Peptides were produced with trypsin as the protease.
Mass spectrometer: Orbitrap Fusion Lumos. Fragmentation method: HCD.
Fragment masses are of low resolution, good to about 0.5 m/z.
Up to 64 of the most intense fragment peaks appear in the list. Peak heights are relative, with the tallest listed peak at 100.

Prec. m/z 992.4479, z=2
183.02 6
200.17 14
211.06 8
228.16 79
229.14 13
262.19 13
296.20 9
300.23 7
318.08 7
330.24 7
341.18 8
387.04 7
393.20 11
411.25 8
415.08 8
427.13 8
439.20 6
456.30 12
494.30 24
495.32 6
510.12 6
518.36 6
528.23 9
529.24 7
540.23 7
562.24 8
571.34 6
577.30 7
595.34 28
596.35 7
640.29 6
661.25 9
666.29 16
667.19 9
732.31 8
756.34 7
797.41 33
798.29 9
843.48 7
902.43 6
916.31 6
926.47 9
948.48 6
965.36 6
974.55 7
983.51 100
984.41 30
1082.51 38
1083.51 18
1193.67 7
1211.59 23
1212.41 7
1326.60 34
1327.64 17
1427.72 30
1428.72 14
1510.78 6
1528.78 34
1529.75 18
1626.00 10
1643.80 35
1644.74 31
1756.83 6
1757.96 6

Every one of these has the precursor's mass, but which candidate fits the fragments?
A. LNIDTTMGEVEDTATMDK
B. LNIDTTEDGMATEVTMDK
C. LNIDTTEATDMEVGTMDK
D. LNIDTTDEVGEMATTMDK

Final answer: D, LNIDTTDEVGEMATTMDK.

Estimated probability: 99%
Assigned peaks: 262.19 is y(2) +DK, 393.20 is y(3) +M, 494.30 is y(4) +T, 595.34 is y(5) +T, 666.29 is y(6) +A, 797.41 is y(7) +M, 926.47 is y(8) +E, 1082.51 is y(10) +VG, 1211.59 is y(11) +E, 1326.60 is y(12) +D, 1427.72 is y(13) +T, 1528.78 is y(14) +T, 1643.80 is y(15) +D, 1756.83 is y(16) +I, 228.16 is b(2) +LN, 341.18 is b(3) +I, 456.30 is b(4) +D, 902.43 is b(8), 577.30 is y(5)-H2O, 965.36 is y(9)-H2O, 1193.67 is y(11)-H2O, 1510.78 is y(14)-H2O, 211.06 is b(2)-NH3, 439.20 is b(4)-NH3, 540.23 is b(5)-NH3, 640.29 is b(6)-H2O, 756.34 is b(7)-NH3, 200.17 is a(2), 495.32 is y(4) M+1, 596.35 is y(5) M+1, 667.19 is y(6) M+1, 798.29 is y(7) M+1, 1083.51 is y(10) M+1, 1212.41 is y(11) M+1, 1327.64 is y(12) M+1, 1428.72 is y(13) M+1, 1529.75 is y(14) M+1, 1644.74 is y(15) M+1, 1757.96 is y(16) M+1